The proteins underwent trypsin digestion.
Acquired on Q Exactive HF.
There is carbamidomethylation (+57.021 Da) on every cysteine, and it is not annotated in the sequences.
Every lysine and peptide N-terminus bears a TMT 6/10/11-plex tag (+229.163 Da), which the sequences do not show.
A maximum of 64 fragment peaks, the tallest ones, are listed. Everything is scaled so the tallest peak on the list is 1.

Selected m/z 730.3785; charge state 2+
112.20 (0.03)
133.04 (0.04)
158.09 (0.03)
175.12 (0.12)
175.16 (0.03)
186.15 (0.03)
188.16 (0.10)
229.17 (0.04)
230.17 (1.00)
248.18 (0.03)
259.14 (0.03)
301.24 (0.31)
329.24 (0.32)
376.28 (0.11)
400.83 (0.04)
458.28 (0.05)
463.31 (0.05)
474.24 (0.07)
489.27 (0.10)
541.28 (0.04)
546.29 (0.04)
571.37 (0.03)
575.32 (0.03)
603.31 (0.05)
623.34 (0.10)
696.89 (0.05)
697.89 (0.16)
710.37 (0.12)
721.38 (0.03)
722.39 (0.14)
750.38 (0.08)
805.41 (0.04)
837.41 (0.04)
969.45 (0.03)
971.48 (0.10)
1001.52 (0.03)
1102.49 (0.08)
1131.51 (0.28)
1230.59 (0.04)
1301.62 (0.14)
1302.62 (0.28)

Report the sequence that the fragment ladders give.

The precursor m/z of 730.3785 at charge 2+ translates to a neutral mass of 1458.742 Da.

y series, read from the C-terminus, beginning at water plus a proton (19.018):
y1 376.28: +357.26 = K(+229.16)
y2 463.31: +87.03 = S
y3 623.34: +160.03 = C(+57.02)
y4 710.37: +87.03 = S
y(n) 971.48: +261.11 = maybe F + N; order not shown
y(n) 1131.51: +160.03 = C(+57.02)
Mass difference, last y ion to MH+: 328.24 = V with the terminal +229.16

The b-ion series, read from the N-terminus, with a start of 1.007 (one proton):
b1 329.24: +328.23 = V with the terminal +229.16
b2 489.27: +160.03 = C(+57.02)
b3 546.29: +57.02 = G
b4 603.31: +57.02 = G
b5 750.38: +147.07 = F
b6 837.41: +87.03 = S
What remains between the final b ion and the whole peptide (MH+, less water)? 604.33 = residues left unassigned

Calculated mass 1458.737 Da; matched peptide VCGGFSCSK.

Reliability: 0.99
Peak identities:
y1: 376.28
y2: 463.31
y3: 623.34
y4: 710.37
y7: 971.48
y8: 1131.51
b1: 329.24
b2: 489.27
b3: 546.29
b4: 603.31
b5: 750.38
b6: 837.41
a1: 301.24
a4: 575.32
a5: 722.39
immonium C(cam): 133.04
tag ion: 230.17